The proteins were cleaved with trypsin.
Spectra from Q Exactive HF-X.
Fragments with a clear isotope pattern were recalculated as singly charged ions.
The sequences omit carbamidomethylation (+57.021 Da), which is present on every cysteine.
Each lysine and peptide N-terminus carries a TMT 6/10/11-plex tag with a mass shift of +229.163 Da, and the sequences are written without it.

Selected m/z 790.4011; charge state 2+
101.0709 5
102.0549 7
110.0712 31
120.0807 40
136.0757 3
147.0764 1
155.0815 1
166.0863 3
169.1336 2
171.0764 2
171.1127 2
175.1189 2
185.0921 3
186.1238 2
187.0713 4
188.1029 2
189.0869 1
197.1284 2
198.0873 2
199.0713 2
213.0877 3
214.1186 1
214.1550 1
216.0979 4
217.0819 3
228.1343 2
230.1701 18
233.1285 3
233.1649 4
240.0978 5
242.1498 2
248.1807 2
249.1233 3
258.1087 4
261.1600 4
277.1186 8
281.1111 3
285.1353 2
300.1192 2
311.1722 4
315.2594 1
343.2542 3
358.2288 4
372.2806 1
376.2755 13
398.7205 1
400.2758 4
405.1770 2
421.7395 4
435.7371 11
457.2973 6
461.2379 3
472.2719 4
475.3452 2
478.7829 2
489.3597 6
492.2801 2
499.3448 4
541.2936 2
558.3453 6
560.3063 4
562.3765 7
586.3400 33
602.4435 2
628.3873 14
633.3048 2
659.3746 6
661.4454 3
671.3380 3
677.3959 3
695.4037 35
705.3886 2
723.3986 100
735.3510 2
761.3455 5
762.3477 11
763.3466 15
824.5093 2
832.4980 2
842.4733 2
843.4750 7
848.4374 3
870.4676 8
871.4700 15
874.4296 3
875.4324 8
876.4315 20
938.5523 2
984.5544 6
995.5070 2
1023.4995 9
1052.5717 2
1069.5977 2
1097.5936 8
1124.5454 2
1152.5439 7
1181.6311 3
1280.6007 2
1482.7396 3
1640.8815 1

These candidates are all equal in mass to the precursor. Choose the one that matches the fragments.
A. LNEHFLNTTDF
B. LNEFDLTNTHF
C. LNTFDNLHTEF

LNEHFLNTTDF, candidate A.

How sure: high
Fragment ions:
  166.09 y1
  281.11 y2
  343.25 b1
  457.30 b2
  586.34 b3
  723.40 b4
  870.47 b5
  435.74 b5²⁺
  492.28 b6²⁺
  1097.59 b7
  705.39 b4-H2O
  315.26 a1
  558.35 a3
  695.40 a4
  842.47 a5
  1069.60 a7
  188.10 internal-NT-CO
  189.09 internal-TD-CO
  198.09 internal-NT-H2O
  199.07 internal-TD-H2O
  216.10 internal-NT
  217.08 internal-TD
  228.13 internal-LN
  233.16 internal-FL-CO
  261.16 internal-FL
  285.14 internal-HF
  102.05 immonium E
  110.07 immonium H
  120.08 immonium F
  230.17 whole tag